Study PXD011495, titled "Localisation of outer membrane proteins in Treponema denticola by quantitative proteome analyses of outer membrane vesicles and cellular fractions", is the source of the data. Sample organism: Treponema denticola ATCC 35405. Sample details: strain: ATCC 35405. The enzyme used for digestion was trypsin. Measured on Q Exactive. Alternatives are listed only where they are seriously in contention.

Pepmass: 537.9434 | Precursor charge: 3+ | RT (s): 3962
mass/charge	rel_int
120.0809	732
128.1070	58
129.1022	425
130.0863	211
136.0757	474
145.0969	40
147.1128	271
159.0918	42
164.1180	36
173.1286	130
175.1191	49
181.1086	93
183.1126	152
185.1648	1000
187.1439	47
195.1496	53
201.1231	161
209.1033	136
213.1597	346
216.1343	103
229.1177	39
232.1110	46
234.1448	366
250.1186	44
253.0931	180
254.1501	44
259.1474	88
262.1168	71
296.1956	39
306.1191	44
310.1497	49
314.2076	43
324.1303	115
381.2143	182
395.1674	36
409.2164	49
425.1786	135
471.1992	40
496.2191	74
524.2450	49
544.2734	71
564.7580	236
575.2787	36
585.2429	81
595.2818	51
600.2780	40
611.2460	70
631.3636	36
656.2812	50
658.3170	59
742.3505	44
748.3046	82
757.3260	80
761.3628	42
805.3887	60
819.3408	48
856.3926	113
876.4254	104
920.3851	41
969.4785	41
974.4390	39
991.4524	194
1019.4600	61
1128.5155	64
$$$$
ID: VLVTAHDAFNYFSK
Assignment confidence: 0.98
Modified residues: none | Molecular formula: C76H110N18O21 | Precursor error: -0.6 ppm | Matched intensity: 81% | Backbone bonds with an ion: 11 of 13 | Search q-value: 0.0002 | Protein match: Zinc ABC transporter, periplasmic zinc-binding protein (troA, Q73NC9) | Residues: 198-211 | Residues whose order the peaks leave open: V1-L2, V3-T4
Peak annotations: 147.1128 (y1); 234.1448 (y2); 381.2143 (y3); 544.2734 (y4); 658.3170 (y5); 805.3887 (y6); 876.4254 (y7); 991.4524 (y8); 1128.5155 (y9); 564.7580 (y9 2+); 600.2780 (y10 2+); 213.1597 (b2); 129.1022 (y1-H2O); 130.0863 (y1-NH3); 216.1343 (y2-H2O); 195.1496 (b2-H2O); 185.1648 (a2); 173.1286 (int. VT-CO); 181.1086 (int. AH-CO); 183.1126 (int. VT-H2O); 201.1231 (int. VT); 209.1033 (int. AH); 253.0931 (int. HD); 262.1168 (int. FN); 296.1956 (int. LVT-H2O); 310.1497 (int. TAH); 314.2076 (int. LVT); 324.1303 (int. AHD); 395.1674 (int. AHDA); 409.2164 (int. VTAH); 425.1786 (int. FNY); 471.1992 (int. HDAF); 496.2191 (int. AFNY); 120.0809 (immonium F); 136.0757 (immonium Y)